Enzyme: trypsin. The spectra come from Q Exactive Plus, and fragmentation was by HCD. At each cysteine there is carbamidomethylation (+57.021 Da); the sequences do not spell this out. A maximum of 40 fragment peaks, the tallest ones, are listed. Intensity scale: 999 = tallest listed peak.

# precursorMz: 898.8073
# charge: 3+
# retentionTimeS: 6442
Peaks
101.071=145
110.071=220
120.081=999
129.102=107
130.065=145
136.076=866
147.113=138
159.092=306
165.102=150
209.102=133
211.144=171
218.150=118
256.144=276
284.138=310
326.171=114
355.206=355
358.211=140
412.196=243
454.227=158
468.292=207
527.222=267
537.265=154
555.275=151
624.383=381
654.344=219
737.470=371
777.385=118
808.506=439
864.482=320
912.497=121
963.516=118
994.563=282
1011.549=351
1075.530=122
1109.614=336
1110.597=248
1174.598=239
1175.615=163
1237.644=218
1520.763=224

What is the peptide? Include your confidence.
VPLDQTPLFYPWQDWALGVLHAK
How sure: 99%

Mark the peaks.
ion	m/z
F immonium	120.081
Y immonium	136.076
y8	808.506
y6	624.383
y7	737.470
y3	355.206
b9	1011.549
y10	1109.614
b8	864.482
PW internal	284.138
W immonium	159.092
PW-CO internal	256.144
PWQD internal	527.222
PWQ internal	412.196
H immonium	110.071
b6	654.344
y4	468.292
PL internal	211.144
PLDQ internal	454.227
PLDQT internal	555.275
Q immonium	101.071
PLF internal	358.211
y1	147.113
HA internal	209.102
y16-H2O^2	963.516
y2	218.150
PLD internal	326.171
y1-H2O	129.102

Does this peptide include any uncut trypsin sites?
Missed sites: 0.

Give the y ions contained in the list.
y1, y2, y3, y4, y6, y7, y8 and y10.

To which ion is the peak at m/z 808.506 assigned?
Peak at m/z 808.506, assigned y8: the last 8 residues (ALGVLHAK), charge 1+.

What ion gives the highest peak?
The peak at m/z 120.081 belongs to F immonium, i.e. the immonium ion of phenylalanine.